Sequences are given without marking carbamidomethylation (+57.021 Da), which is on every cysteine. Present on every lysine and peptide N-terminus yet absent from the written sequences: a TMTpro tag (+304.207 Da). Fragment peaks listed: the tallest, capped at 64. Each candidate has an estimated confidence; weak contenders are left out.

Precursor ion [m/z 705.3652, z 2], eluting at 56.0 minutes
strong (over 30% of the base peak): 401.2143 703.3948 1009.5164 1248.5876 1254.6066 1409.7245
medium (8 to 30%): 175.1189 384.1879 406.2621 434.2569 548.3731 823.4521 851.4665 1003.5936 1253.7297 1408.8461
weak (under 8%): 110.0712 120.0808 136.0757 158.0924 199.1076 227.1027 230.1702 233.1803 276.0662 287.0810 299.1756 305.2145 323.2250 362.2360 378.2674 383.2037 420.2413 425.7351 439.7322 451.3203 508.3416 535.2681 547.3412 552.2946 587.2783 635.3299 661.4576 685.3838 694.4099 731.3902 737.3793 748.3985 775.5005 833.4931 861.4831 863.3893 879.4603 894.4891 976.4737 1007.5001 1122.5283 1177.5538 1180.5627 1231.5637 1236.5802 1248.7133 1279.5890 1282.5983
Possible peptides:
1. ELFEADPER [99%]
Chemical formula: C56[13C]7H97N13[15N]2O21; Mass error: -0.0 ppm; Matched intensity: 49%; Protein: Glucose-6-phosphate isomerase (Gpi, Q6P6V0); Measured neutral mass: 1408.716 Da; Order taken from the database: P7-E8
Peak annotations: imm F = 120.0808 | y1-NH3+ = 158.0924 | y1+ = 175.1189 | int(PE-CO) = 199.1076 | int(PE) = 227.1027 | cleaved tag = 305.2145 | y3-H2O+ = 383.2037 | y3-NH3+ = 384.1879 | y3+ = 401.2143 | a1+ = 406.2621 | b1+ = 434.2569 | b2+ = 547.3412 | y5+ = 587.2783 | b3+ = 694.4099 | b4+ = 823.4521 | y7+ = 863.3893 | b5+ = 894.4891 | y8+ = 976.4737 | b6+ = 1009.5164 | p+ = 1409.7245

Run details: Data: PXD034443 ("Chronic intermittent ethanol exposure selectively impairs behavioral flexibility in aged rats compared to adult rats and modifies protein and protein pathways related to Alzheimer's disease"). The sample was obtained from Rattus norvegicus. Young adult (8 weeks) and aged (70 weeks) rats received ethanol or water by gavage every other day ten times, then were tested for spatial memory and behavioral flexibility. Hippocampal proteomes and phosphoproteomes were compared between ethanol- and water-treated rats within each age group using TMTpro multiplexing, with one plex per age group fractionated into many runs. The sample: material: hippocampus; time: young adult (8 weeks old at start); tmt mix: ethanol gavage and water gavage rats; fraction: 13. Proteins were subjected to digestion with trypsin. Measurements were performed with Q Exactive HF as the instrument.